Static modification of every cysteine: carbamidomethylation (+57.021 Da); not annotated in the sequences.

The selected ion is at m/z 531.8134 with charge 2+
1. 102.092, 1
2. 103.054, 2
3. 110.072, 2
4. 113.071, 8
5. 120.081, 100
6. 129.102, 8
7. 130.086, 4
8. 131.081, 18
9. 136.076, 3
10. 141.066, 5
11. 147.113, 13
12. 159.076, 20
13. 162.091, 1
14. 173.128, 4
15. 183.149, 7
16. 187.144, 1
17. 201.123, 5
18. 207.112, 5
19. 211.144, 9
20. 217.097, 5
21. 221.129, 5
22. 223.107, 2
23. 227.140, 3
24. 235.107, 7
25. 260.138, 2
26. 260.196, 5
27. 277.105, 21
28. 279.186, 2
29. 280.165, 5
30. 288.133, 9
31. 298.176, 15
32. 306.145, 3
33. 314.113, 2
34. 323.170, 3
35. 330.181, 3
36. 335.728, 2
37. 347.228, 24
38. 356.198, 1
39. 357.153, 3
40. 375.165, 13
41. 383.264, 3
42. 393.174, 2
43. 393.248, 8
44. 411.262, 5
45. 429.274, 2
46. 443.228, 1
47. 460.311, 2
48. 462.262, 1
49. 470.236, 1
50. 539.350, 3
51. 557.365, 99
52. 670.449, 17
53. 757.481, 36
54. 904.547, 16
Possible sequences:
1. GTFSIPISLK, 0.99
Modifications: none
Chemical formula: C50H83N11O14
Theoretical neutral mass: 1061.6121 Da
Mass error: +0.1 ppm
Source protein: NADH dehydrogenase [ubiquinone] 1 beta subcomplex subunit 3 (ndufb3, Q6P119)
Residues: 53-62
Marked peaks: 120.081 [imm F], 129.102 [y1-H2O], 130.086 [y1-NH3], 131.081 [a2], 141.066 [b2-H2O], 147.113 [y1], 159.076 [b2], 173.128 [SI-CO internal], 183.149 [IP-CO internal], 201.123 [SI internal], 207.112 [FS-CO internal], 211.144 [IP internal], 217.097 [FS-H2O internal], 235.107 [FS internal], 260.196 [y2], 279.186 [y5^2], 280.165 [SIP-H2O internal], 288.133 [b3-H2O], 298.176 [SIP internal], 306.145 [b3], 335.728 [y6^2], 347.228 [y3], 375.165 [b4-H2O], 393.174 [b4], 411.262 [SIPI internal], 460.311 [y4], 539.350 [y5-H2O], 557.365 [y5], 670.449 [y6], 757.481 [y7], 904.547 [y8]

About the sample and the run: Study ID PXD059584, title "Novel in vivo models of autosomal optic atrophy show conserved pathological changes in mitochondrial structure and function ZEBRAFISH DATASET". The biological source of the sample is Danio rerio. The sample: material: larval heads. Proteolysis was carried out with trypsin. MS/MS acquired on Q Exactive. Fragment m/z values are singly charged equivalents where a charge could be assigned, and as recorded otherwise.